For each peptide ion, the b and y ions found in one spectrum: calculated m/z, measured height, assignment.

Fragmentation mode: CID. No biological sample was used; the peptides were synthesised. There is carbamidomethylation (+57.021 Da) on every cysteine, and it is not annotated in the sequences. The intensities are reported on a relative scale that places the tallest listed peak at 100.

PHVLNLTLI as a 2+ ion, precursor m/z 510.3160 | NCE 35
235.119 7 b2
245.186 43 y2
334.187 4 b3
346.234 29 y3
388.227 16 b7²⁺
444.769 86 b8²⁺
447.271 18 b4
459.318 14 y4
561.314 18 b5
573.361 11 y5
674.398 64 b6
686.445 4 y6
775.446 89 b7
888.530 100 b8

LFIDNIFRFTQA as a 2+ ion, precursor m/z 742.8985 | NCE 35
218.114 3 y2
319.161 3 y3
374.244 3 b3
466.230 11 y4
489.271 7 b4
498.767 1 y8²⁺
556.280 2 y9²⁺
583.821 2 b9²⁺
603.314 7 b5
612.822 4 y10²⁺
622.331 31 y5
634.345 9 b10²⁺
686.356 6 y11²⁺
698.375 100 b11²⁺
716.398 14 b6
769.399 58 y6
863.466 8 b7
882.483 14 y7
996.526 19 y8
1019.567 29 b8
1111.553 10 y9
1166.636 18 b9
1267.683 29 b10

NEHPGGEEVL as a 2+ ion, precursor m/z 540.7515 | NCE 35
231.170 6 y2
244.093 4 b2
360.213 2 y3
381.152 7 b3
425.670 19 b8²⁺
475.204 100 b9²⁺
478.204 2 b4
483.730 6 y9²⁺
489.255 1 y4
592.247 1 b6
603.298 2 y6
700.351 6 y7
721.290 4 b7
837.410 10 y8
850.333 31 b8
949.401 44 b9